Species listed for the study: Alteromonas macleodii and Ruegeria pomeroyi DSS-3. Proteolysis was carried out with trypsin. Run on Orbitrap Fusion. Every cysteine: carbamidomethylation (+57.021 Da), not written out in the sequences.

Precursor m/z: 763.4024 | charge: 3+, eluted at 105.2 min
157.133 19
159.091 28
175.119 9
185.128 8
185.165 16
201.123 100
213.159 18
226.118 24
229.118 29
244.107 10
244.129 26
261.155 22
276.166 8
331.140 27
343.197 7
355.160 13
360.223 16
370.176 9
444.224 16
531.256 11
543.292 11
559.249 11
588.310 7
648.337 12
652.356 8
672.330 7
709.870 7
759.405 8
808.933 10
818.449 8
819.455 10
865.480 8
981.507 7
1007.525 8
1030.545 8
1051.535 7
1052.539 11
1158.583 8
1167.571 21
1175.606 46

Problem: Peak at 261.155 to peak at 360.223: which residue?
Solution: The interval measures 99.068 and matches valine (V), residue mass 99.068.

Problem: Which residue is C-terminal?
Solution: K = lysine.

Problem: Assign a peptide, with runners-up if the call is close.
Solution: DISGWLVVDKPAGMTSTAVVNK
How sure: confident
Alternative assignments: none found

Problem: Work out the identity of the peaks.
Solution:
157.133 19 unassigned
159.091 28 immonium W
175.119 9 unassigned
185.128 8 unassigned
185.165 16 internal-LV-CO
201.123 100 a2
213.159 18 internal-LV
226.118 24 internal-PAG
229.118 29 b2
244.107 10 internal-GW
244.129 26 y2-NH3
261.155 22 y2
276.166 8 unassigned
331.140 27 internal-SGW
343.197 7 y3-NH3
355.160 13 b4-H2O
360.223 16 y3
370.176 9 unassigned
444.224 16 internal-ISGW
531.256 11 a5
543.292 11 unassigned
559.249 11 b5
588.310 7 y12++
648.337 12 unassigned
652.356 8 y13++
672.330 7 b6
709.870 7 y14++
759.405 8 y15++
808.933 10 y16++
818.449 8 unassigned
819.455 10 y8
865.480 8 y17++
981.507 7 unassigned
1007.525 8 y10
1030.545 8 y20++
1051.535 7 unassigned
1052.539 11 unassigned
1158.583 8 y12-NH3
1167.571 21 unassigned
1175.606 46 y12

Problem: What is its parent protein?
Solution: tRNA pseudouridine synthase B (truB, Q5LLT4, Ruegeria pomeroyi), residues 9 to 30.